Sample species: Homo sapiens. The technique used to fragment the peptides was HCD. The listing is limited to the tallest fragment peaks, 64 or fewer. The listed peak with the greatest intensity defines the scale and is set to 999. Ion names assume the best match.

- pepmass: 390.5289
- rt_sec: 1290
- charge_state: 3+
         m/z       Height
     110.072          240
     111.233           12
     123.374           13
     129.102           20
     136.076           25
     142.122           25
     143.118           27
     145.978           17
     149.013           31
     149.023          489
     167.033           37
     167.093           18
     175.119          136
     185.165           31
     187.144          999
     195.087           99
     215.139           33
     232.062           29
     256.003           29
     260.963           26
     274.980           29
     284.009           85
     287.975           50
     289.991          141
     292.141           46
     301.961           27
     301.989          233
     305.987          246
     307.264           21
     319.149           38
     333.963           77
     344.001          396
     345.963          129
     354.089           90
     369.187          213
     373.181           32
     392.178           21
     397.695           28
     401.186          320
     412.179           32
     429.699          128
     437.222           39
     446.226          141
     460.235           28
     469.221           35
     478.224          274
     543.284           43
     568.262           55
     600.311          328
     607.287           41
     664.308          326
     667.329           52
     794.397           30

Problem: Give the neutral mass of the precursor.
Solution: 1168.565 Da; that is (m/z − 1.00728) times 3.

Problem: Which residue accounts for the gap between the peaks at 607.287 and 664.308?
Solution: The separation is 57.021, consistent with glycine (G) at residue mass 57.021.

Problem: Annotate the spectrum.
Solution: y1 at 175.119, y5 at 607.287, y6 at 664.308, y7++ at 401.186, y8++ at 429.699, y9++ at 478.224, y9+++ at 319.149, b2 at 215.139, y3-CH4SO at 373.181, y6-CH4SO at 600.311, y7-CH4SO++ at 369.187, y7-H2O++ at 392.178, y9-CH4SO++ at 446.226, y9-H2O++ at 469.221, a2 at 187.144, internal GH-CO at 167.093, internal GH at 195.087, internal PGH at 292.141, imm H at 110.072

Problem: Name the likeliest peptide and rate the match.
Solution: TIPGHGGIM(ox)DR [99%]